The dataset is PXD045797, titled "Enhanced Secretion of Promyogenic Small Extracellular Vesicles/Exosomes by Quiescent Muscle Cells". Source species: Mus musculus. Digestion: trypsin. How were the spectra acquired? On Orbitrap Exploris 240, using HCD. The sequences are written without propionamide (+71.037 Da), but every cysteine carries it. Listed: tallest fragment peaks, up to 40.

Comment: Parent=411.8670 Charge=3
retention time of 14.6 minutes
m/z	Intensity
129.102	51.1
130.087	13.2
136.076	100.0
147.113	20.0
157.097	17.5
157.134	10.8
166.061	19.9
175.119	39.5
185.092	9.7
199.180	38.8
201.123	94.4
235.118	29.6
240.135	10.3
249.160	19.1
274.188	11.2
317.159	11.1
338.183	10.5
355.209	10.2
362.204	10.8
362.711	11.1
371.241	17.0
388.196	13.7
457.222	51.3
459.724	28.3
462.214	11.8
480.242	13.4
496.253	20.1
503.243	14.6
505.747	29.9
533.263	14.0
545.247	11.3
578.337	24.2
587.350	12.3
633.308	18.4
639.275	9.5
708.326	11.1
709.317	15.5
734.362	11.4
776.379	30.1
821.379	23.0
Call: DLSPSTHYSAR
Reliability: 0.99
Could also be: nothing close
Molecular formula: C52H80N16O19
Calculated monoisotopic mass: 1232.5786 Da
Precursor error: +0.5 ppm
Share of listed intensity explained: 39%
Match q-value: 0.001
Protein: Tenascin (Tnc, Q80YX1)
Location: 1853-1863
Protein's organism: Mus musculus
Measured neutral mass: 1232.579 Da
Order taken from the database: D1-L2, Y8-A10
Fragment matches: 136.076 is imm(Y), 175.119 is y1, 201.123 is a2, 317.159 is y5++, 459.724 is y8++, 496.253 is y4, 503.243 is y9++, 633.308 is y5, 734.362 is y6, 821.379 is y7